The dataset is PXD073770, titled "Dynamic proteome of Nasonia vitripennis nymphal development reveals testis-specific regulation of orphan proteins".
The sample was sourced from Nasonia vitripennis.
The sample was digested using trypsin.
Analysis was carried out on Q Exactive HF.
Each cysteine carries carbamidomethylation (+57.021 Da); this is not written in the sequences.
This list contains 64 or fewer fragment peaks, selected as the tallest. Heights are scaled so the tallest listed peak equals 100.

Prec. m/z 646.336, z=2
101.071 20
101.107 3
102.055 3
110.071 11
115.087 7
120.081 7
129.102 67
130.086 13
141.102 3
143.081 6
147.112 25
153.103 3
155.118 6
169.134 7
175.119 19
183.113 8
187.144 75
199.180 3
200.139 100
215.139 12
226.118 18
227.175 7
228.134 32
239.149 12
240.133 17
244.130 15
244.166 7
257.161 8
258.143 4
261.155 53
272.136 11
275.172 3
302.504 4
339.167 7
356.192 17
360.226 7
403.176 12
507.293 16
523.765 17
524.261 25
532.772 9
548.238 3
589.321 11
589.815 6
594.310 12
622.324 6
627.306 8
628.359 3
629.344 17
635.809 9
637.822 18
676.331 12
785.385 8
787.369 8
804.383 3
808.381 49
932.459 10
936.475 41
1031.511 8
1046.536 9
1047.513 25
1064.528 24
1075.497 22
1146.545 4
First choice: NIQKGEDFVNK
Confidence: very high, 99%
Lower-ranked matches: none
Monoisotopic mass: 1290.6568 Da
Intensity explained: 64%
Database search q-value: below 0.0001
From protein: Malate dehydrogenase (A0A7M7Q803)
Order taken from the database: G5-E6
Peaks accounted for:
101.071 20 imm. Q
101.107 3 imm. K
102.055 3 imm. E
110.071 11 ?
115.087 7 ?
120.081 7 imm. F
129.102 67 y1-H2O
130.086 13 y1-NH3
141.102 3 ?
143.081 6 ?
147.112 25 y1
153.103 3 ?
155.118 6 ?
169.134 7 ?
175.119 19 ?
183.113 8 ?
187.144 75 ?
199.180 3 ?
200.139 100 a2
215.139 12 ?
226.118 18 ?
227.175 7 ?
228.134 32 b2
239.149 12 ?
240.133 17 ?
244.130 15 y2-NH3
244.166 7 ?
257.161 8 internal QK
258.143 4 ?
261.155 53 y2
272.136 11 ?
275.172 3 ?
302.504 4 ?
339.167 7 b3-NH3
356.192 17 b3
360.226 7 y3
403.176 12 ?
507.293 16 y4
523.765 17 y9-H2O²⁺
524.261 25 y9-NH3²⁺
532.772 9 y9²⁺
548.238 3 ?
589.321 11 y10²⁺
589.815 6 ?
594.310 12 ?
622.324 6 y5
627.306 8 ?
628.359 3 ?
629.344 17 ?
635.809 9 ?
637.822 18 p-NH3²⁺
676.331 12 ?
785.385 8 b7
787.369 8 ?
804.383 3 ?
808.381 49 y7
932.459 10 b8
936.475 41 y8
1031.511 8 b9
1046.536 9 y9-H2O
1047.513 25 y9-NH3
1064.528 24 y9
1075.497 22 ?
1146.545 4 ?